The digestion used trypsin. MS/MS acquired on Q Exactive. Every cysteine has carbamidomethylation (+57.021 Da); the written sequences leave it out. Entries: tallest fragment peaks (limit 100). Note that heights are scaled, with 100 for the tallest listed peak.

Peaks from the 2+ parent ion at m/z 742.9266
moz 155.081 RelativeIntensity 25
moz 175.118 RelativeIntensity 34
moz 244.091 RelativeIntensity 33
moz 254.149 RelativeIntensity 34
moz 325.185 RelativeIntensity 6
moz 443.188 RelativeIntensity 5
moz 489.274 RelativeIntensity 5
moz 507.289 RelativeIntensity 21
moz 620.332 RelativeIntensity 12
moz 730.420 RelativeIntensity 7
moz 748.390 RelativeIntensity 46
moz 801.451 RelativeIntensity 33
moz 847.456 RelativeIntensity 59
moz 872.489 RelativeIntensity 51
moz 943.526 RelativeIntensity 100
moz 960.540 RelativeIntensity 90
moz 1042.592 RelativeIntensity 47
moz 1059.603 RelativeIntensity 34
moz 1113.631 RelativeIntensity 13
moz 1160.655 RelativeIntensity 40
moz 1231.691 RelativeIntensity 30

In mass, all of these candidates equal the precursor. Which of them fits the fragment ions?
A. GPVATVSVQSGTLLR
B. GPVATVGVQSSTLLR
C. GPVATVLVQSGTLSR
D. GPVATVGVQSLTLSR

Select C (GPVATVLVQSGTLSR). Ion matches (b and y): 8 for A, 8 for B, 11 for C and 8 for D.

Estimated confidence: almost certain
Fragment annotation: 155.081 b(2), 175.118 y(1), 254.149 b(3), 325.185 b(4), 507.289 b(6)-H2O, 620.332 y(6), 748.390 y(7), 847.456 y(8), 960.540 y(9), 1059.603 y(10), 1160.655 y(11), 1231.691 y(12)